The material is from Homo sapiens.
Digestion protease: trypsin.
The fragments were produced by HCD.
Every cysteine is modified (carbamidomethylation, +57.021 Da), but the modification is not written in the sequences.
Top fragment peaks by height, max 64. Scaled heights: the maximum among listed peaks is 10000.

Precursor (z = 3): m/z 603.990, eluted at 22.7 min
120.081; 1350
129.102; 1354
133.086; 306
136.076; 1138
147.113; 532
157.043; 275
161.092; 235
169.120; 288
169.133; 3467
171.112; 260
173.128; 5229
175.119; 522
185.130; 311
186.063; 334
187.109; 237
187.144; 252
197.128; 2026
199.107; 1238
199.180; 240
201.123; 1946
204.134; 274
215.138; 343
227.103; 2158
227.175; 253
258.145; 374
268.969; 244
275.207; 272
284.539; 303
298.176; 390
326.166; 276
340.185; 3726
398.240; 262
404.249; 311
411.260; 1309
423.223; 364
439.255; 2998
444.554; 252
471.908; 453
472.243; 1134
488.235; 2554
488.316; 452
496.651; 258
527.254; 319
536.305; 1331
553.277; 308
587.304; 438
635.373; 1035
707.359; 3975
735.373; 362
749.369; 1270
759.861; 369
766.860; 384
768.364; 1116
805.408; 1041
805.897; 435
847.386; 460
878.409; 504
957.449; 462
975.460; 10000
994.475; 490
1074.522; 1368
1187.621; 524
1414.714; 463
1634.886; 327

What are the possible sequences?
- SLPVPQ[+0.9840]LVPETEDEKK - 0.99

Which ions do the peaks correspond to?
* 129.10 = y1-H2O
* 147.11 = y1
* 169.13 = internal PV-CO
* 173.13 = a2
* 197.13 = internal PV
* 199.11 = internal PQ[+0.9840]-CO
* 201.12 = b2
* 227.10 = internal PQ[+0.9840]
* 258.15 = internal EK
* 275.21 = y2
* 298.18 = b3
* 340.19 = internal PQ[+0.9840]L
* 404.25 = y3
* 423.22 = internal PVPQ[+0.9840]
* 439.26 = internal VPQ[+0.9840]L
* 488.24 = y8++
* 536.31 = internal PVPQ[+0.9840]L
* 635.37 = internal PVPQ[+0.9840]LV
* 707.36 = y12++
* 749.37 = y6
* 805.41 = y14++
* 878.41 = y7
* 957.45 = y8-H2O
* 975.46 = y8
* 1074.52 = y9
* 1187.62 = y10

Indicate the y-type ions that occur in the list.
y1, y2, y3, y6, y7, y8, y9, y10, y12 and y14.